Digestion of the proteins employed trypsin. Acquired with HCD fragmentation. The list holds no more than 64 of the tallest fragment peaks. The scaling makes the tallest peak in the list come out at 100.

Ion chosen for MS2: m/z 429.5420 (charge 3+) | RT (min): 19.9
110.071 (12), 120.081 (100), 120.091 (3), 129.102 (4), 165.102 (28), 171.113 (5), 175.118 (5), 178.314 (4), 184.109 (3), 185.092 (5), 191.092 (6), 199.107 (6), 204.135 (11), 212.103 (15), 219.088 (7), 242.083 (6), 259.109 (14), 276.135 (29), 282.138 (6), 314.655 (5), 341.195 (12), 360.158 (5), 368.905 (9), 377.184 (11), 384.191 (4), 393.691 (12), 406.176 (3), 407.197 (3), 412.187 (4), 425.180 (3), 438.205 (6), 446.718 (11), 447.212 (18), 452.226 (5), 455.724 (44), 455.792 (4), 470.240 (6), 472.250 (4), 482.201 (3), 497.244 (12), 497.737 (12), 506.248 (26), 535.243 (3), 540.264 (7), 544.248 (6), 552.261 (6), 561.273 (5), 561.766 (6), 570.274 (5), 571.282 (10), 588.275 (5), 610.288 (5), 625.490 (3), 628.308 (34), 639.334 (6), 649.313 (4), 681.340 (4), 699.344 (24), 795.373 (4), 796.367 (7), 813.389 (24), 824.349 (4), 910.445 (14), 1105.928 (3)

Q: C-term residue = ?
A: That is lysine (K).

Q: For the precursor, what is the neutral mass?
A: 1285.604 Da. Working: subtract the proton mass 1.00728 from the m/z, then multiply by 3.

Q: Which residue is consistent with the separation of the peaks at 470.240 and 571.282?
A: A difference of 101.042 is observed; it matches threonine (T), residue mass 101.048.

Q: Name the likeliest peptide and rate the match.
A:
- FQTPNAGTEHGK: confident

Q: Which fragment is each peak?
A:
* 110.071 = imm(H)
* 120.081 = imm(F)
* 129.102 = y1-18
* 171.113 = int(TP-28)
* 184.109 = int(PN-28)
* 199.107 = int(TP)
* 204.135 = y2
* 212.103 = int(PN)
* 259.109 = b2-17
* 276.135 = b2
* 314.655 = y6^2
* 341.195 = y3
* 360.158 = b3-17
* 377.184 = b3
* 384.191 = int(TPNA)
* 407.197 = y8^2
* 425.180 = int(GTEH)
* 446.718 = y9-18^2
* 447.212 = y9-17^2
* 452.226 = y4-18
* 455.724 = y9^2
* 470.240 = y4
* 497.244 = y10-18^2
* 497.737 = y10-17^2
* 506.248 = y10^2
* 561.273 = y11-18^2
* 561.766 = y11-17^2
* 570.274 = y11^2
* 571.282 = y5
* 588.275 = b5
* 628.308 = y6
* 681.340 = y7-18
* 699.344 = y7
* 795.373 = y8-18
* 796.367 = y8-17
* 813.389 = y8
* 910.445 = y9

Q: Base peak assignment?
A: m/z 120.081: imm(F), the immonium ion of phenylalanine.

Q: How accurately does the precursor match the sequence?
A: The theoretical value, m/z 429.5423, yields a relative error of -0.7 ppm.